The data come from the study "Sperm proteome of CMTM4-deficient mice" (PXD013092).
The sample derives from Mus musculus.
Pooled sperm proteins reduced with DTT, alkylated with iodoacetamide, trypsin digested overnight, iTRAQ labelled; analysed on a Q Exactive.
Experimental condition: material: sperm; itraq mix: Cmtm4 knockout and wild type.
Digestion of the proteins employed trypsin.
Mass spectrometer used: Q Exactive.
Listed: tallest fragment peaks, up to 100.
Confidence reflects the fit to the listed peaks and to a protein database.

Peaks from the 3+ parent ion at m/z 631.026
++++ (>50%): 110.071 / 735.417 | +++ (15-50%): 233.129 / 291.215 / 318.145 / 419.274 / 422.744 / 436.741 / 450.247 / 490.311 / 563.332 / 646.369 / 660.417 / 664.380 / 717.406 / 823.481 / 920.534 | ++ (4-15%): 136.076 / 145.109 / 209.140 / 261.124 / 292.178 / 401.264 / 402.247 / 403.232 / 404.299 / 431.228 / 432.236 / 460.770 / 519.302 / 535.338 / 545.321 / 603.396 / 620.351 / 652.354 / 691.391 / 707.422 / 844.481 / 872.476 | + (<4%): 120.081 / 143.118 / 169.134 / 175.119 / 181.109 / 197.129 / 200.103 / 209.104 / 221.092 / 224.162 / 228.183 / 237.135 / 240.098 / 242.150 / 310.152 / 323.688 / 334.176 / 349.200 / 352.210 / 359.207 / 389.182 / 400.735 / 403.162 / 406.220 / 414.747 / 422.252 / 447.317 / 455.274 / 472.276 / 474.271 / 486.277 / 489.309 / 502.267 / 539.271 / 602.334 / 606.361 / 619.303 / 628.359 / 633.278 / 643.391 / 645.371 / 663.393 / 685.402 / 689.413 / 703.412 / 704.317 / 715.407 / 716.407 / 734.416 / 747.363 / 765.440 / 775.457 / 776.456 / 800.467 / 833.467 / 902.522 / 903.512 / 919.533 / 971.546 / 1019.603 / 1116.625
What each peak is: 291.22 -> y(1); 419.27 -> y(2); 490.31 -> y(3); 603.40 -> y(4); 660.42 -> y(5); 823.48 -> y(6); 920.53 -> y(7); 460.77 -> y(7)²⁺; 1019.60 -> y(8); 292.18 -> b(1); 349.20 -> b(2); 450.25 -> b(3); 563.33 -> b(4); 664.38 -> b(5); 735.42 -> b(6); 872.48 -> b(7); 436.74 -> b(7)²⁺; 971.55 -> b(8); 486.28 -> b(8)²⁺; 401.26 -> y(2)-H2O; 402.25 -> y(2)-NH3; 643.39 -> y(5)-NH3; 903.51 -> y(7)-NH3; 432.24 -> b(3)-H2O; 545.32 -> b(4)-H2O; 646.37 -> b(5)-H2O; 717.41 -> b(6)-H2O; 422.25 -> a(3); 535.34 -> a(4); 707.42 -> a(6); 844.48 -> a(7); 169.13 -> VP-CO internal; 181.11 -> AH-CO internal; 197.13 -> VP internal; 200.10 -> AQ internal; 209.10 -> AH internal; 209.14 -> HV-CO internal; 221.09 -> YG internal; 233.13 -> PY-CO internal; 237.14 -> HV internal; 242.15 -> GIA internal; 261.12 -> PY internal; 310.15 -> TAH internal; 318.15 -> PYG internal; 334.18 -> YGI internal; 431.23 -> PYGI internal; 502.27 -> PYGIA internal; 110.07 -> immonium H; 120.08 -> immonium F; 136.08 -> immonium Y; 145.11 -> cleaved tag
Peptide: [iTRAQ4plex]-FGTITAHVPYGIAQK[iTRAQ4plex], 0.99
Modified residues: an iTRAQ 4-plex tag on the N-terminus and an iTRAQ 4-plex tag on K15
Formula: C83[13C]6H139N21[15N]2O22
Cleavages seen: 14 of 14
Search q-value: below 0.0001
Organism: Mus musculus
Order not shown by the fragments: none